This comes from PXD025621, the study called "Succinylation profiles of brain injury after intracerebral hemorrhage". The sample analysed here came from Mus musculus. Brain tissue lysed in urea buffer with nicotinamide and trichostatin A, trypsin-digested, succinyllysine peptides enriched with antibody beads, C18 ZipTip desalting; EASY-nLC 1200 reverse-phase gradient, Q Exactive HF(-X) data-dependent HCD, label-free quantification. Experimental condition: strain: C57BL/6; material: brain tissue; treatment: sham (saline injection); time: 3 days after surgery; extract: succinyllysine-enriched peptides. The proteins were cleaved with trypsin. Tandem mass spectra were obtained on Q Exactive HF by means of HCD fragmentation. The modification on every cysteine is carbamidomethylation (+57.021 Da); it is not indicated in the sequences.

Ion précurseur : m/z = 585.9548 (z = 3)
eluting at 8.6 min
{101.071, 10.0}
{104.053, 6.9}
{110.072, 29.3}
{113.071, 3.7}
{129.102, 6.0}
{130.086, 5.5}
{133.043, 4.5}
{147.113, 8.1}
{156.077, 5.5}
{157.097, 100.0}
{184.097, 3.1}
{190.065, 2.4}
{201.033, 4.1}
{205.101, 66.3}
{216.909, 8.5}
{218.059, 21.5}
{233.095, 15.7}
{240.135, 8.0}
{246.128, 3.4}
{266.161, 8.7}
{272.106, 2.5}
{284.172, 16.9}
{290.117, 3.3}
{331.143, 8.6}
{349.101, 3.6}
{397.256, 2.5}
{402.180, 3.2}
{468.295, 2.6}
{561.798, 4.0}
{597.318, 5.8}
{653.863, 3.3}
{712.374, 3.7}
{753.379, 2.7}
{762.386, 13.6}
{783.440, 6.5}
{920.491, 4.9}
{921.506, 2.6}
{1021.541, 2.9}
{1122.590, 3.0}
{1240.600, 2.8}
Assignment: TMGCLATTHSK[+100.0160]AIHK [99%]
PTMs: succinylation on K11
Elemental formula: C73H122N22O24S2
Monoisotopic mass: 1754.8444 Da
Backbone bonds with an ion: 12 of 14
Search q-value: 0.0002
Protein: 4-aminobutyrate aminotransferase, mitochondrial (Abat, P61922)
Location: 221-235
Organism: Mus musculus
Measured neutral mass: 1754.843 Da
Stretches of unproven order: T1-M2, S10-K11
Annotation:
{101.071, 10.0} = ?
{104.053, 6.9} = imm. M
{110.072, 29.3} = imm. H
{113.071, 3.7} = ?
{129.102, 6.0} = y1-H2O
{130.086, 5.5} = y1-NH3
{133.043, 4.5} = imm. C(cam)
{147.113, 8.1} = y1
{156.077, 5.5} = ?
{157.097, 100.0} = ?
{184.097, 3.1} = ?
{190.065, 2.4} = internal-GC-CO
{201.033, 4.1} = ?
{205.101, 66.3} = a2
{216.909, 8.5} = ?
{218.059, 21.5} = internal-GC
{233.095, 15.7} = b2
{240.135, 8.0} = ?
{246.128, 3.4} = ?
{266.161, 8.7} = y2-H2O
{272.106, 2.5} = b3-H2O
{284.172, 16.9} = y2
{290.117, 3.3} = b3
{331.143, 8.6} = internal-GCL
{349.101, 3.6} = internal-MGC
{397.256, 2.5} = y3
{402.180, 3.2} = internal-GCLA
{468.295, 2.6} = y4
{561.798, 4.0} = y9++
{597.318, 5.8} = y10++
{653.863, 3.3} = y11++
{712.374, 3.7} = ?
{753.379, 2.7} = y13-H2O++
{762.386, 13.6} = y13++
{783.440, 6.5} = y6
{920.491, 4.9} = y7
{921.506, 2.6} = ?
{1021.541, 2.9} = y8
{1122.590, 3.0} = y9
{1240.600, 2.8} = ?